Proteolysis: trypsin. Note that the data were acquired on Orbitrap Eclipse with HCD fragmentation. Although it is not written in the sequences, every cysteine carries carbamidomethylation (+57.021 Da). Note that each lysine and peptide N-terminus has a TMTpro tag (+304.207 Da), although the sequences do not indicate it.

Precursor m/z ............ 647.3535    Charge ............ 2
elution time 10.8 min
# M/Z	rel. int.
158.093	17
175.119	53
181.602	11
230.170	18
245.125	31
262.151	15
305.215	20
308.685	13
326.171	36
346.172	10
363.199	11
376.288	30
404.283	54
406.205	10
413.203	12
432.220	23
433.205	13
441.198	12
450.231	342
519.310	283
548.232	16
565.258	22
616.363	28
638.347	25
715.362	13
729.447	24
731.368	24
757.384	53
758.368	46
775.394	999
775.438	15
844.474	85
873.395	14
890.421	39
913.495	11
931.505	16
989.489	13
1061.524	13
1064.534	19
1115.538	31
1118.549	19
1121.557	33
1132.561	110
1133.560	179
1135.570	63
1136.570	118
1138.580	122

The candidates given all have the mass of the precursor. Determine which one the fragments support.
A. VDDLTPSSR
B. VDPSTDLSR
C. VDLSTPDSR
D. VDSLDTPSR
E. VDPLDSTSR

E fits best.

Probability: 99%
Identified fragments: y1 +R = 175.119, y2 +S = 262.151, y3 +T = 363.199, y4 +S = 450.231, y5 +D = 565.258, y7 +PL = 775.394, y8 +D = 890.421, b1 +V = 404.283, b2 +D = 519.310, b3 +P = 616.363, b4 +L = 729.447, b5 +D = 844.474, b6 +S = 931.505, y1-NH3 = 158.093, y2-NH3 = 245.125, y3-NH3 = 346.172, y4-H2O = 432.220, y4-NH3 = 433.205, y5-NH3 = 548.232, y7-H2O = 757.384, y7-NH3 = 758.368, y8-NH3 = 873.395, b6-H2O = 913.495, a1 = 376.288, precursor-H2O++ = 638.347, int. DPL = 326.171, int. PLDS = 413.203, int. DPLD = 441.198, tag ion = 305.215